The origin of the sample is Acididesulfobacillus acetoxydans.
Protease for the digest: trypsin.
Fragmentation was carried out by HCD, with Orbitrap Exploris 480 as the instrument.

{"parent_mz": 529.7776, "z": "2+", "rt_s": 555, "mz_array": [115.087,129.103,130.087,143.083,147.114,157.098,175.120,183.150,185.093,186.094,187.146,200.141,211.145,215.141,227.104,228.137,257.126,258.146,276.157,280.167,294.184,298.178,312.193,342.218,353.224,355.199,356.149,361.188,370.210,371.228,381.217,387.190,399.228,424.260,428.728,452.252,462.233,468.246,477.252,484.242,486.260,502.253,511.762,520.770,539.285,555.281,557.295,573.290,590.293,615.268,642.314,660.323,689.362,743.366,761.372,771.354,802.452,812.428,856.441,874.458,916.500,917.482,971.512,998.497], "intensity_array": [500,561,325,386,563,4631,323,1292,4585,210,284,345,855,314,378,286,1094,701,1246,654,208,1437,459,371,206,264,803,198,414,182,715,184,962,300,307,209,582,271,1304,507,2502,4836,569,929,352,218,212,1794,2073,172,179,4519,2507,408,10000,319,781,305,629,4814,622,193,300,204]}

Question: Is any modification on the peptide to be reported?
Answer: No modification to report.

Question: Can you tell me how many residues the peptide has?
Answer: Peptide length = 10 residues.

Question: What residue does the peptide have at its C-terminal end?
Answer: The residue is lysine (K).

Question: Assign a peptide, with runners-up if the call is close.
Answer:
1. SPLTSAPEEK	99%

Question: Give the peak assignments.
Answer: y7 = 761.37, y4 = 502.25, y8 = 874.46, a2 = 157.10, b2 = 185.09, y6 = 660.32, b5 = 486.26, y5 = 573.29, b3 = 298.18, y9-H2O^2+ = 477.25, internal PL-CO = 183.15, y2 = 276.16, b4 = 399.23, parent-H2O^2+ = 520.77, internal PL = 211.15, internal PEE = 356.15, b4-H2O = 381.22, y2-H2O = 258.15, b3-H2O = 280.17, y8-H2O = 856.44, y1 = 147.11, y1-H2O = 129.10, y4-H2O = 484.24, internal PLT = 312.19, y7-H2O = 743.37, internal PE = 227.10, b6-H2O = 539.29, y1-NH3 = 130.09, internal LT = 215.14, y8-H2O^2+ = 428.73, y9 = 971.51, internal LT-CO = 187.15, b5-H2O = 468.25, y5-H2O = 555.28, b6 = 557.30, internal PLT-H2O = 294.18, y3-H2O = 387.19, a4 = 371.23, y6-H2O = 642.31